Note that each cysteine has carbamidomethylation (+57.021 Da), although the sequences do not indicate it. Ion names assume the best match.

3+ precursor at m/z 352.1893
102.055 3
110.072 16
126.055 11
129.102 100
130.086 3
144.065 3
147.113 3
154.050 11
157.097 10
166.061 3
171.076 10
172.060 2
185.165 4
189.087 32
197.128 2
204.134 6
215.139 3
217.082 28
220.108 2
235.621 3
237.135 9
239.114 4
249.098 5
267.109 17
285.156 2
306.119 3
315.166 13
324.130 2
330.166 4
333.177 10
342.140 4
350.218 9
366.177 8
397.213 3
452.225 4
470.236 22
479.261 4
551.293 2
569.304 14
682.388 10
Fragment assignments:
147.113 → y1
204.134 → y2
333.177 → y3
470.236 → y4
235.621 → y4++
569.304 → y5
285.156 → y5++
682.388 → y6
157.097 → b2
130.086 → y1-NH3
315.166 → y3-H2O
452.225 → y4-H2O
551.293 → y5-H2O
397.213 → y7-H2O++
129.102 → a2
189.087 → internal SE-CO
217.082 → internal SE
237.135 → internal VH
239.114 → internal HE-CO
249.098 → internal HE-H2O
267.109 → internal HE
306.119 → internal HEG-H2O
324.130 → internal HEG
330.166 → internal SEI
350.218 → internal IVH
366.177 → internal VHE
479.261 → internal EIVH
102.055 → imm. E
110.072 → imm. H
Putative peptide: GVSEIVHEGK [99%]
Mods: none
Chemical formula: C45H75N13O16
Neutral mass: 1053.546 Da
Residues the ladder does not order: G1-V2, S3-E4

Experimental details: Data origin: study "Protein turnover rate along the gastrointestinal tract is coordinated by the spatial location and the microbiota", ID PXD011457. The sample was obtained from Mus musculus. Experimental condition: fraction: SAX fraction pH 11. The proteins underwent trypsin digestion. Fragmentation used: HCD.